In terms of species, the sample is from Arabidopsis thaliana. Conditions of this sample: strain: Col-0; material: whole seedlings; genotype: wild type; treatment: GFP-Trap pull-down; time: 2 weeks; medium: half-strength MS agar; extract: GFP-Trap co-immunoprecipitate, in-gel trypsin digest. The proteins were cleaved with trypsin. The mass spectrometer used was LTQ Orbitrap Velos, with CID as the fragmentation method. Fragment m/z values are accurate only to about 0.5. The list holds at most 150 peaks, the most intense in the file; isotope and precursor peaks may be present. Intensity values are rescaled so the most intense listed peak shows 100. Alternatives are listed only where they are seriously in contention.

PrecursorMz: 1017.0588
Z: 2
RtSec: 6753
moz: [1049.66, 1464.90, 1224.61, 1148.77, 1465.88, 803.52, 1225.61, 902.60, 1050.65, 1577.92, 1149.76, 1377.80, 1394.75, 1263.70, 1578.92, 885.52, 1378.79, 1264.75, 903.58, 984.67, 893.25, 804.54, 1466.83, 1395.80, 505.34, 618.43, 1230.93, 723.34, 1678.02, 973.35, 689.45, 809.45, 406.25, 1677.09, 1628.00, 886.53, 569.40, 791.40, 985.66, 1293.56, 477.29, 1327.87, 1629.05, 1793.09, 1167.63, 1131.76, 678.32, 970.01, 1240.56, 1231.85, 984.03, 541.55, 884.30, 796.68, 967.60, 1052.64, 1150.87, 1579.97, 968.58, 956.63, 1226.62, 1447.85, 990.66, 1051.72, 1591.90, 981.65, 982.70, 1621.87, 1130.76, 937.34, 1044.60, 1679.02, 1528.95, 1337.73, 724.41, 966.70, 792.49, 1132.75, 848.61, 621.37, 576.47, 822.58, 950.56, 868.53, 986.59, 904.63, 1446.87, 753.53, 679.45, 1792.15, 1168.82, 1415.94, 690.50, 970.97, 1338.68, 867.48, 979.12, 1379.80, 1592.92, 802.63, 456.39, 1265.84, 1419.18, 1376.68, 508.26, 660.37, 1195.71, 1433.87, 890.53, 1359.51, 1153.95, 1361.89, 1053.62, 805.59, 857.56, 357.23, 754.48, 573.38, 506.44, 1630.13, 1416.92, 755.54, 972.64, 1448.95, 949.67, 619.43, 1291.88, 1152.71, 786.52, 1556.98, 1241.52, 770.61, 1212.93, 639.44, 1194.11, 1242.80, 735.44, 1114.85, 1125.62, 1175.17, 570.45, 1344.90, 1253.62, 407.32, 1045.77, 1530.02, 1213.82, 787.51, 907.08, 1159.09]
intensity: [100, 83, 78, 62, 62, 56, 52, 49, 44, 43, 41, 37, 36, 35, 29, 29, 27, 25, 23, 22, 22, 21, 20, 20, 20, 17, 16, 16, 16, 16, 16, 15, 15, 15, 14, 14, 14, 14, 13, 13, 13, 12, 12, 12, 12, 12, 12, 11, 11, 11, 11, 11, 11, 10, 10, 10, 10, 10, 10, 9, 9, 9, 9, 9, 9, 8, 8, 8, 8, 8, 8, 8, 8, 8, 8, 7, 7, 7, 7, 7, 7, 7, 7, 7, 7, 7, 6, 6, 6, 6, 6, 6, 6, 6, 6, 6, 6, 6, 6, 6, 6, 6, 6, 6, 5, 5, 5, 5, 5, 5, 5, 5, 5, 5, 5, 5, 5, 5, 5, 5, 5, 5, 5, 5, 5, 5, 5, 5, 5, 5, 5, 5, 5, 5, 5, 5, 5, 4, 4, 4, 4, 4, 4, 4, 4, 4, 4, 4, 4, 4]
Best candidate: KLDVLSNDVFVNALVSSGR (99%)
Mods: none; Monoisotopic mass: 2032.0953 Da; Explained intensity: 57%; Bond coverage: 13 of 18; Observed mass: 2032.103 Da; Order not fixed by the main ion series: K1-D3, S16-R19
Identified fragments: b3 (357.23), y4 (406.25), y4 isotope (407.32), b4 (456.39), y5 (505.34), y5 isotope (506.44), a5 (541.55), b5 (569.40), b5 isotope (570.45), y6 (618.43), y6 isotope (619.43), b6-NH3 (639.44), y7 (689.45), y7 isotope (690.50), b7-NH3 (753.53), b7 (770.61), y8-NH3 (786.52), y8 (803.52), y8 isotope (804.54), a8 (857.56), b8-H2O (867.48), b8-NH3 (868.53), b8 (885.52), b8 isotope (886.53), y9 (902.60), y9 isotope (903.58), a9 (956.63), b9-H2O (966.70), b9-NH3 (967.60), b9 (984.67), b9 isotope (985.66), y10 (1049.66), y10 isotope (1050.65), y11-H2O (1130.76), b10 (1131.76), b10 isotope (1132.75), y11 (1148.77), y11 isotope (1149.76), y12 (1263.70), y12 isotope (1264.75), b12-NH3 (1327.87), b12 (1344.90), y13 (1377.80), y13 isotope (1378.79), b13 (1415.94), b13 isotope (1416.92), y14-H2O (1446.87), y14 (1464.90), y14 isotope (1465.88), b14 (1528.95), b14 isotope (1530.02), y15 (1577.92), y15 isotope (1578.92), b15 (1628.00), b15 isotope (1629.05), y16 (1677.09), y16 isotope (1678.02)